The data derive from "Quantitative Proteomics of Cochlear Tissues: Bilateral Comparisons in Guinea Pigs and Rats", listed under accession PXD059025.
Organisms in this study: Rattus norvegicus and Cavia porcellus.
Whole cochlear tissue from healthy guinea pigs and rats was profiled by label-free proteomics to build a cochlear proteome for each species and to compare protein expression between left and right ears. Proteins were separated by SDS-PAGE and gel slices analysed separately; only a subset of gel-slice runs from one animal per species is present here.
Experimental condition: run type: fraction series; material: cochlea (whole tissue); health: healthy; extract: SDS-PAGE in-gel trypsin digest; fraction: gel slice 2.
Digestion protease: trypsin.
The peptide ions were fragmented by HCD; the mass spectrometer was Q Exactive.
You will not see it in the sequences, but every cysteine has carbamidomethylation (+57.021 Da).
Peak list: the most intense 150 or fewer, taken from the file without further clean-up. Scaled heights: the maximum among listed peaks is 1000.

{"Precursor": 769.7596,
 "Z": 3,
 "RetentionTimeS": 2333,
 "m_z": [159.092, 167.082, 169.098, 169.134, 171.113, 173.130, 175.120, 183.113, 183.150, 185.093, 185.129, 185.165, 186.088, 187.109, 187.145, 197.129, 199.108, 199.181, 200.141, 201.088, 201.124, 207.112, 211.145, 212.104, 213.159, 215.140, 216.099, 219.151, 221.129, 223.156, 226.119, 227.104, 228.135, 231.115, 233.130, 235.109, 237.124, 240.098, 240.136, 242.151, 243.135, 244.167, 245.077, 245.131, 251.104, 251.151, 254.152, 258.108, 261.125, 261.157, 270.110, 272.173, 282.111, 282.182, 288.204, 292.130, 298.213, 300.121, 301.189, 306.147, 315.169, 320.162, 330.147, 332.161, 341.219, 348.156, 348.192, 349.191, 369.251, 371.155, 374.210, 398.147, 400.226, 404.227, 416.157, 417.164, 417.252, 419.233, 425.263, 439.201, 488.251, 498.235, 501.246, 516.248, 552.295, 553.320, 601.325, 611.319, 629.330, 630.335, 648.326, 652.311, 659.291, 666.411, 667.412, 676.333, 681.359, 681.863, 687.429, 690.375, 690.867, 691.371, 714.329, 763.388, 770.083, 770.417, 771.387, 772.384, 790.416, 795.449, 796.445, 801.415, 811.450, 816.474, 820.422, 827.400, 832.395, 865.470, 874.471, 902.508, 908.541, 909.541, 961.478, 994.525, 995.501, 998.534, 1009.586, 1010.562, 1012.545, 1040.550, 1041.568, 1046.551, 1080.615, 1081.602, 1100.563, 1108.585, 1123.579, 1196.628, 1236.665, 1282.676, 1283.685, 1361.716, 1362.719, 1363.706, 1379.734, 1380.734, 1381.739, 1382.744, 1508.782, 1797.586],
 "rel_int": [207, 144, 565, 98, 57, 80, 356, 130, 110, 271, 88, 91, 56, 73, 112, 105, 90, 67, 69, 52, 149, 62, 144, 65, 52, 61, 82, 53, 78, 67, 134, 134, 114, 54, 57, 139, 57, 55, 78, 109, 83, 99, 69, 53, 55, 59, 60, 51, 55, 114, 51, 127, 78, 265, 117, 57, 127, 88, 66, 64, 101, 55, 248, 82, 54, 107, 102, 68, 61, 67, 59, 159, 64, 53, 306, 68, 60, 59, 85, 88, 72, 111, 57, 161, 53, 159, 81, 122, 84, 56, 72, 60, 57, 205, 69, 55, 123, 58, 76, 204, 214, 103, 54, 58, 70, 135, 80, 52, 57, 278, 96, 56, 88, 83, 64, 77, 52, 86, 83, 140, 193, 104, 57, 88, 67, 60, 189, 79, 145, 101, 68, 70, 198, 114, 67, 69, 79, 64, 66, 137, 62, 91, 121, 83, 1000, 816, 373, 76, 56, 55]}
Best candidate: VSLPSYPAIPSDATLEIQHLR (secure)
PTMs: none | Chemical formula: C104H167N27O32 | Calculated mass: 2306.2270 Da | Share of listed intensity explained: 41% | Protein match: Aggrecan core protein (ACAN, H0VD89) | Position in protein: 48-68 | Organism: Cavia porcellus
Interpreted peaks:
175.120 → y1
288.204 → y2
425.263 → y3
553.320 → y4
666.411 → y5
795.449 → y6
908.541 → y7
1009.586 → y8
1080.615 → y9
1282.676 → y11
1379.734 → y12
690.375 → y12^2
187.109 → b2
1361.716 → y12-H2O
1362.719 → y12-NH3
681.359 → y12-H2O^2
169.098 → b2-H2O
282.182 → b3-H2O
629.330 → b6-H2O
282.111 → int. PSD-H2O
300.121 → int. PSD
330.147 → int. PSY-H2O
332.161 → int. YPA
348.156 → int. PSY
371.155 → int. PSDA
516.248 → int. PSYPA
630.335 → b6-H2O isotope
667.412 → y5 isotope
681.863 → y12-H2O^2 isotope
909.541 → y7 isotope
1283.685 → y11 isotope
1380.734 → y12 isotope
1381.739 → y12 2nd isotope
1382.744 → y12 3rd isotope